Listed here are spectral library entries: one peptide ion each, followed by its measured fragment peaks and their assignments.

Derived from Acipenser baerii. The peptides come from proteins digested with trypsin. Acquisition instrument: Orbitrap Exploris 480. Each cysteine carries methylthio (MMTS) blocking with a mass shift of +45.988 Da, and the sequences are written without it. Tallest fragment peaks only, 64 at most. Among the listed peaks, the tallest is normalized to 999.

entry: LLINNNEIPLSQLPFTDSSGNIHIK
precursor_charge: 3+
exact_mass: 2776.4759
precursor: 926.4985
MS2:
101.071 Th, 59 [immonium Q]
110.071 Th, 38 [immonium H]
183.146 Th, 109
199.178 Th, 130 [a(2)]
211.140 Th, 126
217.133 Th, 107 [int. PF-CO]
227.174 Th, 139 [b(2)]
229.090 Th, 38
245.126 Th, 63 [int. PF]
251.150 Th, 30 [int. IH]
260.196 Th, 24 [y(2)]
280.164 Th, 72 [int. PLS-H2O]
298.174 Th, 58 [int. PLS]
313.187 Th, 26
315.196 Th, 39
329.182 Th, 27 [int. LSQ]
346.177 Th, 23 [int. PFT]
358.134 Th, 36 [int. NNE]
397.255 Th, 82 [y(3)]
408.224 Th, 86
426.235 Th, 143 [int. PLSQ]
455.170 Th, 31
461.205 Th, 37 [int. PFTD]
472.176 Th, 80 [int. NNNE]
511.327 Th, 47
521.304 Th, 26
539.316 Th, 111 [int. PLSQL]
551.234 Th, 38
568.263 Th, 61
585.263 Th, 84
664.298 Th, 43
681.343 Th, 84
698.346 Th, 69
709.342 Th, 30
766.401 Th, 28
768.439 Th, 49 [y(7)]
777.376 Th, 72
783.444 Th, 23
794.404 Th, 157 [b(7)-NH3]
806.330 Th, 45
811.431 Th, 175 [b(7)]
855.468 Th, 143 [y(8)]
879.492 Th, 36
890.456 Th, 52
896.519 Th, 24 [a(8)]
907.489 Th, 144 [b(8)-NH3]
919.417 Th, 69
924.517 Th, 205 [b(8)]
970.495 Th, 114 [y(9)]
1028.479 Th, 27
1038.460 Th, 22
1056.470 Th, 25
1056.474 Th, 143
1071.542 Th, 215 [y(10)]
1169.558 Th, 116
1218.613 Th, 140 [y(11)]
1297.654 Th, 139 [y(12)-H2O]
1315.664 Th, 999 [y(12)]
1428.747 Th, 36 [y(13)]
1428.757 Th, 63
1441.666 Th, 34
1643.842 Th, 23 [y(15)]
1853.962 Th, 69
1853.974 Th, 37 [y(17)]
Probability: 99%

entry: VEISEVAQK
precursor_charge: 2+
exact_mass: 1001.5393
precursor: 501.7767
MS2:
104.053 Th, 28
110.070 Th, 266
120.081 Th, 30
129.100 Th, 658
130.086 Th, 141 [y(1)-NH3]
136.075 Th, 923
141.066 Th, 30
143.117 Th, 101
147.108 Th, 232
157.099 Th, 47
159.077 Th, 23
167.082 Th, 41
171.113 Th, 56
175.119 Th, 28
179.092 Th, 28
185.092 Th, 62
201.123 Th, 609 [a(2)]
203.103 Th, 150
209.093 Th, 53
215.138 Th, 93
217.082 Th, 46
220.098 Th, 20
226.119 Th, 97
229.118 Th, 460 [b(2)]
240.134 Th, 25
244.130 Th, 58
246.178 Th, 61
255.146 Th, 25
258.146 Th, 66 [y(2)-NH3]
265.118 Th, 582
275.169 Th, 84 [y(2)]
291.168 Th, 58
293.112 Th, 151
312.155 Th, 54 [int. EIS-H2O]
316.152 Th, 57 [int. SEV]
330.167 Th, 35 [int. EIS]
346.210 Th, 154 [y(3)]
359.160 Th, 56
378.199 Th, 150
387.190 Th, 49 [int. SEVA]
404.224 Th, 38
412.183 Th, 40
430.193 Th, 74
434.736 Th, 46
441.199 Th, 35
445.277 Th, 78 [y(4)]
525.266 Th, 141
574.321 Th, 67 [y(5)]
612.299 Th, 315
661.356 Th, 410 [y(6)]
691.343 Th, 93
709.352 Th, 999
731.406 Th, 116
774.436 Th, 457 [y(7)]
903.484 Th, 174 [y(8)]
955.502 Th, 65
987.439 Th, 69
Probability: 99%

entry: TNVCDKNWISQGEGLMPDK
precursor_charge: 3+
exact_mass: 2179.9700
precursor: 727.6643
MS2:
101.070 Th, 72 [immonium Q]
110.071 Th, 67
120.081 Th, 308
129.096 Th, 580
130.060 Th, 173
136.075 Th, 66
147.108 Th, 132
159.090 Th, 259 [immonium W]
175.119 Th, 76
185.155 Th, 278
188.103 Th, 49 [a(2)]
213.144 Th, 216
216.098 Th, 596 [b(2)]
219.124 Th, 72
225.062 Th, 51
226.120 Th, 71
240.146 Th, 43
242.187 Th, 46
244.127 Th, 76 [y(2)-H2O]
255.147 Th, 61
262.142 Th, 67 [y(2)]
265.114 Th, 64
272.175 Th, 223
290.151 Th, 134
300.170 Th, 68
315.166 Th, 91 [b(3)]
341.182 Th, 59 [y(3)-H2O]
353.181 Th, 49
359.193 Th, 578 [y(3)]
365.232 Th, 43
371.156 Th, 95
442.193 Th, 71
490.226 Th, 219 [y(4)]
515.269 Th, 44
528.240 Th, 55
541.164 Th, 56
579.320 Th, 257
595.258 Th, 72 [b(10)-H2O^2+]
660.339 Th, 159 [y(6)]
684.334 Th, 114
707.301 Th, 44
783.403 Th, 97
789.370 Th, 65 [y(7)]
817.460 Th, 146
821.335 Th, 106 [b(7)]
846.404 Th, 338 [y(8)]
874.412 Th, 144
876.402 Th, 56
957.439 Th, 69 [y(9)-NH3]
962.387 Th, 67
974.451 Th, 66 [y(9)]
990.393 Th, 106 [b(8)-NH3]
1007.414 Th, 209 [b(8)]
1022.477 Th, 227
1029.537 Th, 999
1061.493 Th, 526 [y(10)]
1093.516 Th, 209
1139.610 Th, 51
1164.544 Th, 117
1174.581 Th, 87 [y(11)]
1257.629 Th, 322
1360.672 Th, 55 [y(12)]
1455.788 Th, 361
1698.812 Th, 149
Probability: 99%